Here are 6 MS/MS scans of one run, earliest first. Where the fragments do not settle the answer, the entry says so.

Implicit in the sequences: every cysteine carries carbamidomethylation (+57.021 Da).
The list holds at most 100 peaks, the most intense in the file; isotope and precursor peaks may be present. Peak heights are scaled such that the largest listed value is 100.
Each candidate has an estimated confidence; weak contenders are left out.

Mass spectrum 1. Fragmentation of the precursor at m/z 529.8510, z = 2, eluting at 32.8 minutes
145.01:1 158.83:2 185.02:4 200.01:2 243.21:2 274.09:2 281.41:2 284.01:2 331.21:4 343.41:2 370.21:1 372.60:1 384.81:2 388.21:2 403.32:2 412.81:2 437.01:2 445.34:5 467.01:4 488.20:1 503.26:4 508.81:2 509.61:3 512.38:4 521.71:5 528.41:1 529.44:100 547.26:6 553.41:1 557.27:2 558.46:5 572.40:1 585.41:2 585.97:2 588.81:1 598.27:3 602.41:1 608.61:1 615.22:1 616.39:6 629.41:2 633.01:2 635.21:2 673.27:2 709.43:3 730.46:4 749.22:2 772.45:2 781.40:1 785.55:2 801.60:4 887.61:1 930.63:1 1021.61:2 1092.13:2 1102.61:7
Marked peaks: nothing assigned
Rank 1: no reliable match

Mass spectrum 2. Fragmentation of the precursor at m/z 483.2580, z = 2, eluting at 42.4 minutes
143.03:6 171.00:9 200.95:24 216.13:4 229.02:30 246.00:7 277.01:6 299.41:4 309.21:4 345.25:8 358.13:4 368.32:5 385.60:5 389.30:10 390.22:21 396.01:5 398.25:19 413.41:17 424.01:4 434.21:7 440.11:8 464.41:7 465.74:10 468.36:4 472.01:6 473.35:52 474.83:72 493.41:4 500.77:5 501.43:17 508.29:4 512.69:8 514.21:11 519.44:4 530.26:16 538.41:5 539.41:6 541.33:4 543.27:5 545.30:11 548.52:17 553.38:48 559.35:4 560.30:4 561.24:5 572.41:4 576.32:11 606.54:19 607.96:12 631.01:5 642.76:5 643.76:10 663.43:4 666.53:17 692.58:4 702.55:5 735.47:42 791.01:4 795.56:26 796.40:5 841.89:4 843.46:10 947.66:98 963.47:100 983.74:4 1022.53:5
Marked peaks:
- 171.00: b(2)
- 389.30: y(6)-18(2+)
- 390.22: y(3)
- 398.25: y(6)(2+)
- 413.41: b(4)
- 548.52: a(5)
- 553.38: y(4)
- 576.32: b(5)
- 663.43: b(6)
- 666.53: y(5)
- 795.56: y(6)
- 796.40: y(6) 13C
Rank 1: AVELYSQR
Probability correct: 0.85
Backbone bonds with an ion: 5 of 7 | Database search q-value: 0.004 | Order not fixed by the main ion series: A1-V2, Q7-R8

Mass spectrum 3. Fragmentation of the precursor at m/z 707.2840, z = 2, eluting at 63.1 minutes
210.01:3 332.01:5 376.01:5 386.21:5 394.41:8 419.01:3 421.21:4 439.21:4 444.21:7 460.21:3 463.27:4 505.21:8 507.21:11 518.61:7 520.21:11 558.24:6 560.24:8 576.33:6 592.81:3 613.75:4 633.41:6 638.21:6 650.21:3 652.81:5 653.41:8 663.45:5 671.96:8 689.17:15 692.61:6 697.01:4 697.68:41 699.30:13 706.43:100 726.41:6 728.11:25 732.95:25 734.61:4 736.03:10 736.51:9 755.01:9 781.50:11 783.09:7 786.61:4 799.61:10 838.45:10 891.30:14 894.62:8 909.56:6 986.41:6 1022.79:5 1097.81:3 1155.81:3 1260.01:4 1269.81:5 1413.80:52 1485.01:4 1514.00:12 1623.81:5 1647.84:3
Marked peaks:
- 505.21: b(4)
- 507.21: y(4)
- 558.24: b(5)-18
- 576.33: b(5)
- 633.41: b(6)
- 650.21: y(5)-17
- 781.50: y(7)
- 838.45: y(8)
- 891.30: y(9)-18
- 909.56: y(9)
Rank 1: MEMIAGGGCDMNK
Probability correct: 0.85
Backbone bonds with an ion: 4 of 12 | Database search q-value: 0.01 | Order not fixed by the main ion series: M1-I4, G7-C9, D10-K13

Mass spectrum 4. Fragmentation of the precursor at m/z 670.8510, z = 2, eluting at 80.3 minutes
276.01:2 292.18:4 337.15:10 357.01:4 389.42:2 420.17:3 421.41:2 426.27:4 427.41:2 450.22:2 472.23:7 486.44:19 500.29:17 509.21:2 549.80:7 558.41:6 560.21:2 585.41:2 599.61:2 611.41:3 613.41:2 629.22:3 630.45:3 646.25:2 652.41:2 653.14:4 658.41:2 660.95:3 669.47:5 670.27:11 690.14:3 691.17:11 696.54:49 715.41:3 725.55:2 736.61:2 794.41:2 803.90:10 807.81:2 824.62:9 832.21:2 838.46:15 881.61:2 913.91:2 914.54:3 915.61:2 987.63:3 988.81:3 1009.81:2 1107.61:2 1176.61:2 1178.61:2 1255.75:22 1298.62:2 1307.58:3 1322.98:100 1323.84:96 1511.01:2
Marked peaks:
- 337.15: b(3)-17
- 389.42: y(3)
- 486.44: y(4)
- 500.29: b(4)-17
- 558.41: y(9)(2+)
- 696.54: y(6)
- 725.55: b(6)-17
- 824.62: y(7)
- 838.46: b(7)-17
- 987.63: y(8)
- 1176.61: b(10)-18
Rank 1: QPQYQPLPLEK
Probability correct: 0.99
Backbone bonds with an ion: 6 of 10 | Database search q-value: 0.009 | Order not fixed by the main ion series: Q1-P2, P6-L7, L9-K11

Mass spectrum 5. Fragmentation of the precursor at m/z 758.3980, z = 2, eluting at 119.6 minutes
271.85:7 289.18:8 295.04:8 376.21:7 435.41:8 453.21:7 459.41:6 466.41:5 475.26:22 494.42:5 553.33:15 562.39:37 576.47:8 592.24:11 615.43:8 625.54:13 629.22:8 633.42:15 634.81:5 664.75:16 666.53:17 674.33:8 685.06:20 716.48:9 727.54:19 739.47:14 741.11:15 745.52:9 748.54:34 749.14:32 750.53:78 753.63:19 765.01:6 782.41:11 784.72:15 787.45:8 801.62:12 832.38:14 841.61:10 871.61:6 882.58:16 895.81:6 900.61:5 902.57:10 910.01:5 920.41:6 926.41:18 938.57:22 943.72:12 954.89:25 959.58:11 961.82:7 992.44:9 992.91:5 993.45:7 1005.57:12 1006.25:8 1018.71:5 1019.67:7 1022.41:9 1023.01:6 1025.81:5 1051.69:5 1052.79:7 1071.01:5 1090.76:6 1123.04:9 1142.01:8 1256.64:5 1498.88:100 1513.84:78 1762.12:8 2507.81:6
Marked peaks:
- 289.18: y(2)
- 475.26: y(4)
- 562.39: y(5)
- 615.43: y(6)-18
- 629.22: y(13)-18(2+)
- 633.42: y(6)
- 727.54: b(8)
- 749.14: prec-18(2+)
- 784.72: b(9)
- 902.57: y(9)
- 959.58: y(10)
- 1090.76: y(11)
- 1256.64: y(13)-18
Rank 1: AGLAIMGIGVASGENR
Probability correct: 0.95
Backbone bonds with an ion: 9 of 15 | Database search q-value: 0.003 | Order not fixed by the main ion series: A1-I5, G13-E14, N15-R16

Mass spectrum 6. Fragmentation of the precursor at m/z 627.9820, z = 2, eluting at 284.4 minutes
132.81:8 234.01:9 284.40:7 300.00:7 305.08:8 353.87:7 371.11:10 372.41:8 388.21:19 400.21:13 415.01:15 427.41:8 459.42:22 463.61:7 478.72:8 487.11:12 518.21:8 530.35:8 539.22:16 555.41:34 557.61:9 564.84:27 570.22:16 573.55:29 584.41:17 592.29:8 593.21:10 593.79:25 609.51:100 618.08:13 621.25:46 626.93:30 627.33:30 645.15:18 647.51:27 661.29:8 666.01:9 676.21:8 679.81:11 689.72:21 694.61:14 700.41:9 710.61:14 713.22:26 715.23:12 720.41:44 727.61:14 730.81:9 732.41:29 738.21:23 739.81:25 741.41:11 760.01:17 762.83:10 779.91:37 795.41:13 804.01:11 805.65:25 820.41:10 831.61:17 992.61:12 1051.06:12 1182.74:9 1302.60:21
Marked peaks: nothing assigned
Rank 1: unassigned

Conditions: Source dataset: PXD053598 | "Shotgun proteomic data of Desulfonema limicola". The biological material was derived from Desulfonema limicola str. Jadebusen. Protease used: trypsin. Which instrument? Bruker Daltonics amaZon series. Expect fragment mass errors of up to 0.5 m/z.